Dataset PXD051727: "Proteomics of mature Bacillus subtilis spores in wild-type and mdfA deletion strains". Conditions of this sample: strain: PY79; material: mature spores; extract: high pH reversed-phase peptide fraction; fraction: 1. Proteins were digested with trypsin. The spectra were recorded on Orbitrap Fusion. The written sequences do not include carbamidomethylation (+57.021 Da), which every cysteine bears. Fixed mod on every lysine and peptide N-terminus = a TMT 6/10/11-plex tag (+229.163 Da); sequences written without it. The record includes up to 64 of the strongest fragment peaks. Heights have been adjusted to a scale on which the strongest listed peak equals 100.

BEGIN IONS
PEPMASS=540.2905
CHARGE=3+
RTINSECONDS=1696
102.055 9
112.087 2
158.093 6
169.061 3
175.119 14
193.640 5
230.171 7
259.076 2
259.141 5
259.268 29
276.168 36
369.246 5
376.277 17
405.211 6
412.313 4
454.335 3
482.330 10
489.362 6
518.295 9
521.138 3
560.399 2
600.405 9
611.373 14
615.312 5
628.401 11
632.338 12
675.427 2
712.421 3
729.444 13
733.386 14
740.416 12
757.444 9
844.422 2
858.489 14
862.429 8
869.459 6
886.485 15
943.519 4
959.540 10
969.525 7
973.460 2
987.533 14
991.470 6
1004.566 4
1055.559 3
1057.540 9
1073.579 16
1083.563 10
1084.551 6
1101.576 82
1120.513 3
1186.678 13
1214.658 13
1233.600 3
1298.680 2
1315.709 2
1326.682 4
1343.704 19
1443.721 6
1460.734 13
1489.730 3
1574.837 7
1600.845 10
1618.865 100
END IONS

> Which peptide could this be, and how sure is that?
RIEEETNLETR
Estimated probability: 0.99

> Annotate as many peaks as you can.
1618.865,parent
1101.576,b7
276.168,y2
1343.704,b9
1073.579,a7
886.485,b5
175.119,y1
858.489,a5
987.533,b6
611.373,b3-NH3
733.386,y6
729.444,a4
1214.658,b8
632.338,y5
740.416,b4-NH3
628.401,b3
959.540,a6
482.330,b2-NH3
1083.563,b7-H2O
757.444,b4
102.055,imm E
600.405,a3
518.295,y4
862.429,y7
969.525,b6-H2O
230.171,tag ion
869.459,b5-NH3
405.211,y3
991.470,y8
1084.551,b7-NH3
158.093,y1-NH3
259.141,y2-NH3
615.312,y5-NH3
193.640,b1++
1326.682,b9-NH3
1120.513,y9
1233.600,y10
973.460,y8-H2O
1315.709,a9
844.422,y7-H2O
112.087,imm R-NH3

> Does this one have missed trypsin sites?
1 in total, after R1.